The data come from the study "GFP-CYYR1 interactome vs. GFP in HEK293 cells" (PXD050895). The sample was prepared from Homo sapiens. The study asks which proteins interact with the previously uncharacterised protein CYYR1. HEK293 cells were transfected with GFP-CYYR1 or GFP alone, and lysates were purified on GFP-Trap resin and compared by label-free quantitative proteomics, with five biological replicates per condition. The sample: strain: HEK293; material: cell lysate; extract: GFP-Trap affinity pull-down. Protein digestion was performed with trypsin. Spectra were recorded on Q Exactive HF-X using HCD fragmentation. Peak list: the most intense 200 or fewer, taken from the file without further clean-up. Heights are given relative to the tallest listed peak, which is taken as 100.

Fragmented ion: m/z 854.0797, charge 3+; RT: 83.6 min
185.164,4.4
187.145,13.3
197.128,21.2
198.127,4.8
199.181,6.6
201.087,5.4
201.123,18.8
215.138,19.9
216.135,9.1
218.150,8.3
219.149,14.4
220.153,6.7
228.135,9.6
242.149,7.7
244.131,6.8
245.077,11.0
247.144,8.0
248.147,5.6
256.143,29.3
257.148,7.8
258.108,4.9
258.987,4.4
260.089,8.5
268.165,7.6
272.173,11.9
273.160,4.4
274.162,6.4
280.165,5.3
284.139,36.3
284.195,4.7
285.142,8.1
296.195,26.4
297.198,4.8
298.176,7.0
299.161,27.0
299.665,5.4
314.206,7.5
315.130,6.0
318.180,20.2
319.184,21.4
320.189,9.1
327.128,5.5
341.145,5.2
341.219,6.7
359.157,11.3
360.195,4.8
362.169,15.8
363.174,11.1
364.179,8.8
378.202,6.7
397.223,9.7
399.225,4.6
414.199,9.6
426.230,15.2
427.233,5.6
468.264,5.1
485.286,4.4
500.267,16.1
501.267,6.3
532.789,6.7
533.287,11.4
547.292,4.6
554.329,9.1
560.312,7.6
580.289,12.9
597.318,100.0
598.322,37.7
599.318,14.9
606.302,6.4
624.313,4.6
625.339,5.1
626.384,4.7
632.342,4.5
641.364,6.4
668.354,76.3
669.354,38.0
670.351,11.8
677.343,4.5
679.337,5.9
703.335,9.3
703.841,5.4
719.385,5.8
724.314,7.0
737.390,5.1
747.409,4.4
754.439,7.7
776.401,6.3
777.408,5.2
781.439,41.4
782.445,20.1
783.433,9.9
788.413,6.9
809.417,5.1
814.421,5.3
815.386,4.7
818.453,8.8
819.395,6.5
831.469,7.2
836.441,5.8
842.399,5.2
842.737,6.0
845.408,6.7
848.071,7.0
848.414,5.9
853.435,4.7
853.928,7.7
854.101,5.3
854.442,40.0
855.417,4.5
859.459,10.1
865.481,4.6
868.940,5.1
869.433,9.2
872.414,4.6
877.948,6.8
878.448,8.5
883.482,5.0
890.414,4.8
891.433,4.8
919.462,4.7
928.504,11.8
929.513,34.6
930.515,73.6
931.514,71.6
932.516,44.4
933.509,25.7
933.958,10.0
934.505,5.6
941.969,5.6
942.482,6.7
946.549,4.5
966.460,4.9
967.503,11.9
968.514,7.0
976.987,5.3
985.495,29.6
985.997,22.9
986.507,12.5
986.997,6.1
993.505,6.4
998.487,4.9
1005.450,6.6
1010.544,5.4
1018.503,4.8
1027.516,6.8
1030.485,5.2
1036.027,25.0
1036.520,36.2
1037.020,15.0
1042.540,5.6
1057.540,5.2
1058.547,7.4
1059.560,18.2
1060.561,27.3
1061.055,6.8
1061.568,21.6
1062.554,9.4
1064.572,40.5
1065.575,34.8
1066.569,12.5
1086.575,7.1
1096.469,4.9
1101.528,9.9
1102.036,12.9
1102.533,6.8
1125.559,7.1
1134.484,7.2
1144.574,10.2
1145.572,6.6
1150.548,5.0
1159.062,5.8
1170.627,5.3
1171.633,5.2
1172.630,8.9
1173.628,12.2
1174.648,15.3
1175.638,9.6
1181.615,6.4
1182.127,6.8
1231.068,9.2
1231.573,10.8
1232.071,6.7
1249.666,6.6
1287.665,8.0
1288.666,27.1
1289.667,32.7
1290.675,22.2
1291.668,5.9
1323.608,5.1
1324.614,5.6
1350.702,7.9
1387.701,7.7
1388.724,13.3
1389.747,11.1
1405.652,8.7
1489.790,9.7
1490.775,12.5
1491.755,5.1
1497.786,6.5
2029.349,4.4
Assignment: VGSDMTSQQEFTSCLKETLSGLAK 90%
Mods: none | Backbone bonds with an ion: 13 of 23 | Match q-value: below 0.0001 | Protein: Peroxisomal biogenesis factor 19 (PEX19, P40855) | Residues: 115-138 | Organism: Homo sapiens | Residues the ladder does not order: G2-S3, Q9-E10, S13-L15, E17-L22, A23-K24
Marked peaks:
mz,ion
218.150,y2
818.453,y8
946.549,y9
1249.666,y12
625.339,y12(2+)
1350.702,y13
1497.786,y14
877.948,y16(2+)
941.969,y17(2+)
985.495,y18(2+)
1036.027,y19(2+)
1101.528,y20(2+)
1159.062,y21(2+)
1231.068,y23(2+)
244.131,b3
359.157,b4
201.123,y2-17
314.206,y3-17
929.513,y9-17
868.940,y16-18(2+)
869.433,y16-17(2+)
976.987,y18-17(2+)
1027.516,y19-17(2+)
1150.548,y21-17(2+)
341.145,b4-18
216.135,a3
848.071,precursor-18(3+)
878.448,y16(2+) M+1
985.997,y18(2+) M+1
986.507,y18(2+) M+2
1036.520,y19(2+) M+1
1037.020,y19(2+) M+2
1102.036,y20(2+) M+1
1102.533,y20(2+) M+2
1231.573,y23(2+) M+1
1232.071,y23(2+) M+2